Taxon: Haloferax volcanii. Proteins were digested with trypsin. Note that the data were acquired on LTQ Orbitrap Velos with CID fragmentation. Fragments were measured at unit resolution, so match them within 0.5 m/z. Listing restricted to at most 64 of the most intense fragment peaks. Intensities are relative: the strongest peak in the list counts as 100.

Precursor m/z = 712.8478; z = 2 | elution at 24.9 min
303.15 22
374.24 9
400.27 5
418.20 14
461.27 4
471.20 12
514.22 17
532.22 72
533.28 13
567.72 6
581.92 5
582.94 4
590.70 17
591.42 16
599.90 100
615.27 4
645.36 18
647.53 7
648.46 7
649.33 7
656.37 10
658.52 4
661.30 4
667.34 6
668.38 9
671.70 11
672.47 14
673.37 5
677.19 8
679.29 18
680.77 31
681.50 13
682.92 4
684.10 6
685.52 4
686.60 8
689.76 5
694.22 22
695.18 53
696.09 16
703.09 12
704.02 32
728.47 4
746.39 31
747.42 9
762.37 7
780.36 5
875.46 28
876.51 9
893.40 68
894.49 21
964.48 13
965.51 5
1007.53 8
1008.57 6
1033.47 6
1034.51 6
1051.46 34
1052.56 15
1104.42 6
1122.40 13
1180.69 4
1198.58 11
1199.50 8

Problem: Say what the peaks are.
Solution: [(303.15, "y2"), (418.20, "y3"), (645.36, "y5"), (746.39, "y6"), (893.40, "y7"), (964.48, "y8"), (1051.46, "y9"), (1198.58, "y10"), (599.90, "y10++"), (656.37, "y11++"), (374.24, "b3"), (461.27, "b4"), (679.29, "b6"), (780.36, "b7"), (1007.53, "b9"), (1122.40, "b10"), (400.27, "y3-H2O"), (728.47, "y6-H2O"), (1033.47, "y9-H2O"), (590.70, "y10-H2O++"), (661.30, "b6-H2O"), (762.37, "b7-H2O"), (875.46, "b8-H2O"), (1104.42, "b10-H2O"), (514.22, "b5-H2O or y4-H2O"), (532.22, "y4 or b5"), (704.02, "p-H2O++"), (747.42, "y6 13C"), (876.51, "b8-H2O 13C"), (894.49, "y7 13C"), (965.51, "y8 13C"), (1008.57, "b9 13C"), (1052.56, "y9 13C"), (1199.50, "y10 13C")]

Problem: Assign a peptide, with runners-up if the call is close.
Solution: IIM[+15.9949]SAM[+15.9949]TINDQR, probability 99%

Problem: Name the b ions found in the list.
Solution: b3, b4, b6, b7, b9 and b10.